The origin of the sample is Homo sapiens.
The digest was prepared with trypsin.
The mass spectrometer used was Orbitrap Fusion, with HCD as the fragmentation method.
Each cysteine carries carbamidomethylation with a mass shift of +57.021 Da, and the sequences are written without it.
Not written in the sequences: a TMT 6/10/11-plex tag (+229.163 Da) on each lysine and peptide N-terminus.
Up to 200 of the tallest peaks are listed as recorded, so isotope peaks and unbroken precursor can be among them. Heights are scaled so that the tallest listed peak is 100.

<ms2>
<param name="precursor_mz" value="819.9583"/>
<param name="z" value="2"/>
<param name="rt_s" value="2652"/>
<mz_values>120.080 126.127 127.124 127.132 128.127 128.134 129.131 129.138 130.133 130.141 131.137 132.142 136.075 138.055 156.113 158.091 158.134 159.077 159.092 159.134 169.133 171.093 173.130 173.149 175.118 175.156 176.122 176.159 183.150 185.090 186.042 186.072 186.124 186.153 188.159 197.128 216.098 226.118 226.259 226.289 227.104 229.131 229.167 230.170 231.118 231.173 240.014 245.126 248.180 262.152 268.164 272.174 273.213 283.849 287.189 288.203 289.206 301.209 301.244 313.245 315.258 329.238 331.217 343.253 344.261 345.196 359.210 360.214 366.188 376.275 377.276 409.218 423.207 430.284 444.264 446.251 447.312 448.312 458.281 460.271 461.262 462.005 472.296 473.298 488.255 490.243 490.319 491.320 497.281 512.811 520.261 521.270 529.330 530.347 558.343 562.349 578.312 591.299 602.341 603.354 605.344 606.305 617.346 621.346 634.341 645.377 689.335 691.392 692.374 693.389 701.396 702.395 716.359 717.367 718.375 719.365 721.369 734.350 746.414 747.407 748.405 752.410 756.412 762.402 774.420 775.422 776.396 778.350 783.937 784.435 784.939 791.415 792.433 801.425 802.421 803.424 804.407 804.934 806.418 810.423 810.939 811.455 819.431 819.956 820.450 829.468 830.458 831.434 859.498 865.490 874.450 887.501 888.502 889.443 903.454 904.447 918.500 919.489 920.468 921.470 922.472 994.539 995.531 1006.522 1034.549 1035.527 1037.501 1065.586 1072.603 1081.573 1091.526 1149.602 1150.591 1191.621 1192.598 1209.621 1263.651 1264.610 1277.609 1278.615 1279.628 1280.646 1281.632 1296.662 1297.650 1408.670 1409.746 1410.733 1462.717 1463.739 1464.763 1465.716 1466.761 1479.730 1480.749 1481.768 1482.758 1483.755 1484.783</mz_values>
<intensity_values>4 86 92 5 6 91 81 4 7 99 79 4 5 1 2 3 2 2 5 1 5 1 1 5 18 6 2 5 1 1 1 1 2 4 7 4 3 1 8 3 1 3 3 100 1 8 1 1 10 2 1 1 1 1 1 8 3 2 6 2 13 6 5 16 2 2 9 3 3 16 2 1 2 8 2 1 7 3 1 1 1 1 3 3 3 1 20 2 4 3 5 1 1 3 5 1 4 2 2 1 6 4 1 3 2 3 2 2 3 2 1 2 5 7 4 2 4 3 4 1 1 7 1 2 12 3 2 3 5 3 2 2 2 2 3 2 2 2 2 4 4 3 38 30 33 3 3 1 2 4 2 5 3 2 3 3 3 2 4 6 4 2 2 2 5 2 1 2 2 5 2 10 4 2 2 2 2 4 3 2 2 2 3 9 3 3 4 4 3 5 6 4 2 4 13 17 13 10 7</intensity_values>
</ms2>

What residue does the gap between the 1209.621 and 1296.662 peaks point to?
Observed 87.041, residue mass 87.032, matched to serine (S).

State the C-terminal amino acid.
K, that is, lysine.

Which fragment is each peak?
Imm-F 120.080, tag reporter 126.127, tag reporter 127.124, tag reporter 127.132, tag reporter 128.127, tag reporter 128.134, tag reporter 129.131, tag reporter 129.138, tag reporter 130.133, tag reporter 130.141, tag reporter 131.137, tag reporter 13C 132.142, whole tag 230.170, whole tag 13C 231.173, a1 315.258, b1 343.253, y1 376.275, y1 13C 377.276, b2 430.284, y2 490.319, y2 13C 491.320, a3 530.347, b3 558.343, y3 605.344, b4 645.377, y4 752.410, b5-H2O 756.412, b5 774.420, b5 13C 775.422, parent-NH3 2+ 811.455, parent 2+ 819.956, y5 865.490, b6 887.501, b6 13C 888.502, y6 994.539, y7 1081.573, b8 1149.602, y8-H2O 1191.621, y8-NH3 1192.598, y8 1209.621, b9 1263.651, y9-NH3 1279.628, y9 1296.662

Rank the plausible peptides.
ISQSELFDNK
How sure: 99%

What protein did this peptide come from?
Disks large-associated protein 5 (DLGAP5, Q15398), residues 786 to 795.

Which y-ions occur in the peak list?
y1, y2, y3, y4, y5, y6, y7, y8 and y9.

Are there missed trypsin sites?
Zero missed sites.

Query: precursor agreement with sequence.
The calculated value is m/z 819.9588, and the resulting error is -0.6 ppm.